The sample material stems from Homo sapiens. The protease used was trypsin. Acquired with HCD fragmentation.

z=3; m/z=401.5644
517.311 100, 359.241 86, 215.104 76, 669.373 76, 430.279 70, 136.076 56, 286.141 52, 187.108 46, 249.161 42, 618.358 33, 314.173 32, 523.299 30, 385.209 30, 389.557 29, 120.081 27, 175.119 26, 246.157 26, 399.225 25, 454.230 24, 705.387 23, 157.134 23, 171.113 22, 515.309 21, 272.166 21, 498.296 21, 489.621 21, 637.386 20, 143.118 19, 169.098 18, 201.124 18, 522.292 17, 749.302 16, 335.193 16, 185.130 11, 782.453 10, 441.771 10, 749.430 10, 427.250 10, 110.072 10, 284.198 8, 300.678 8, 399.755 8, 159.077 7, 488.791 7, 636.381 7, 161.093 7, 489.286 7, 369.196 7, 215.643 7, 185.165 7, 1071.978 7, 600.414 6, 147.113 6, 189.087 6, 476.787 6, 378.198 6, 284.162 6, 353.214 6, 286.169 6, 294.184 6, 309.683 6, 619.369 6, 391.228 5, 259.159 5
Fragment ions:
143.118	VA-CO internal
157.134	AI-CO internal
159.077	SA internal
161.093	ST-CO internal
171.113	VA internal
175.119	y1
185.130	AI internal
187.108	a2
189.087	ST internal
201.124	IS internal
215.104	b2
215.643	y4^2
246.157	y2
259.159	y5^2
284.198	VAI internal
286.141	DVA internal
300.678	y6-H2O^2
309.683	y6^2
314.173	b3
359.241	y3
385.209	b4
399.225	DVAI internal
430.279	y4
498.296	b5
517.311	y5
618.358	y6
705.387	y7
Best match: VDVAISTSALAR [0.99]
Modified residues: none
Molecular formula: C51H91N15O18
Precursor error: +3.9 ppm
Intensity explained: 57%
Bonds covered: 10 of 11
Source protein: COMM domain-containing protein 5 (COMMD5, Q9GZQ3)
Precursor neutral mass: 1201.671 Da